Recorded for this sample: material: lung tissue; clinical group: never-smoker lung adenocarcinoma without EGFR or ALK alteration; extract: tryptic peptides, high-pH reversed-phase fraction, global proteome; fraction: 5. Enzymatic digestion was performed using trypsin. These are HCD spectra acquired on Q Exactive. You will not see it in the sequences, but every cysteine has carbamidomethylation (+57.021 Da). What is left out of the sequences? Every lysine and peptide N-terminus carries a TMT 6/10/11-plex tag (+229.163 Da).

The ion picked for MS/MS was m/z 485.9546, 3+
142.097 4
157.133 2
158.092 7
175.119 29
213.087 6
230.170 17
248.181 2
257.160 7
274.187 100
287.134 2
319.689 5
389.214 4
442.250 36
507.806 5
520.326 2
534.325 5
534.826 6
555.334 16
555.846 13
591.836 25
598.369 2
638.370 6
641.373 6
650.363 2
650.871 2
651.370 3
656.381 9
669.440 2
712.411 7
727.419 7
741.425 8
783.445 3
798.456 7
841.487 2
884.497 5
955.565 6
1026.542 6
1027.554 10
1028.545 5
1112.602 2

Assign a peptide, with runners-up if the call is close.
PDLTAALRDVR (99%)

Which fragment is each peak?
175.12 y1+; 274.19 y2+; 389.21 y3+; 507.81 y9++; 442.25 b2+; 555.33 b3+; 656.38 b4+; 727.42 b5+; 798.46 b6+; 534.33 b8++; 591.84 b9++; 641.37 b10++; 158.09 y1-NH3+; 257.16 y2-NH3+; 712.41 y6-NH3+; 783.45 y7-NH3+; 884.50 y8-NH3+; 1112.60 y10-NH3+; 638.37 b4-H2O+; 230.17 whole tag; 534.83 b8++ isotope

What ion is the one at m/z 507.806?
m/z 507.806 corresponds to y9++, i.e. the last 9 residues (LTAALRDVR), charge 2+.